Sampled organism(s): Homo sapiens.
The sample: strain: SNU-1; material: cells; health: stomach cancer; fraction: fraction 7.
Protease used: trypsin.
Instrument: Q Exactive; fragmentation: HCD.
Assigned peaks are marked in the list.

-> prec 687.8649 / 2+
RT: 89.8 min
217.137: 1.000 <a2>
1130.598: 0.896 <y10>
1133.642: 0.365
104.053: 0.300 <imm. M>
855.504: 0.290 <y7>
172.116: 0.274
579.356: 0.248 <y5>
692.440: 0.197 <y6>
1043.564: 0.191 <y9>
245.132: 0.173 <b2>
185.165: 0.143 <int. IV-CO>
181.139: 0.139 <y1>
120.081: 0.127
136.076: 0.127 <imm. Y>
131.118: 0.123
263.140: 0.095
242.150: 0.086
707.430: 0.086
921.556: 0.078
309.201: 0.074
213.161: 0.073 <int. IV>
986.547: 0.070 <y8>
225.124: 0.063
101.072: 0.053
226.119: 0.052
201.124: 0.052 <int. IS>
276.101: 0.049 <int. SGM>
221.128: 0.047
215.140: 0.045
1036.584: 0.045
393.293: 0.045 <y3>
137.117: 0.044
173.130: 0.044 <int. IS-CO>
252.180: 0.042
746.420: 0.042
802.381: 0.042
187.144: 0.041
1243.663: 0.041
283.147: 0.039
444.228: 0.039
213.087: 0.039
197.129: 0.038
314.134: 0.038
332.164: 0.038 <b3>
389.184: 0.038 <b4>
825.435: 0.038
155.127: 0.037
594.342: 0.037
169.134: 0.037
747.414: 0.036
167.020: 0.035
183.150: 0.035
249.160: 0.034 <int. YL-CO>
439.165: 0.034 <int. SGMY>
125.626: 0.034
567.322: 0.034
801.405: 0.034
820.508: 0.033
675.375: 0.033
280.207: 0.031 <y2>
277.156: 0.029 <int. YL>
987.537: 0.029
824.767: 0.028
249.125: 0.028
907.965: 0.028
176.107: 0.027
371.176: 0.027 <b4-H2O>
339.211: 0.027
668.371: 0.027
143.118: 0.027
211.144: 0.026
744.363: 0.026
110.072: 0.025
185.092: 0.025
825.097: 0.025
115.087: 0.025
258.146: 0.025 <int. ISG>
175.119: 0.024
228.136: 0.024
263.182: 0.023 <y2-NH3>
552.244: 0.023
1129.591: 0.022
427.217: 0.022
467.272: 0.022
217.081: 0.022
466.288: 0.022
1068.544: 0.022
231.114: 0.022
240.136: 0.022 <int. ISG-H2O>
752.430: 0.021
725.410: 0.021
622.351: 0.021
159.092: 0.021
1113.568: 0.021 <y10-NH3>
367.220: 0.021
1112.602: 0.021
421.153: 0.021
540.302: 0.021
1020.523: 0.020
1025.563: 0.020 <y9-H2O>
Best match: MISGMYLGEIVR(+6) [confident, 99%]
Modified residues: a heavy SILAC label on R12
Error: +0.7 ppm
Matched intensity: 57%
Cleavages seen: 9 of 11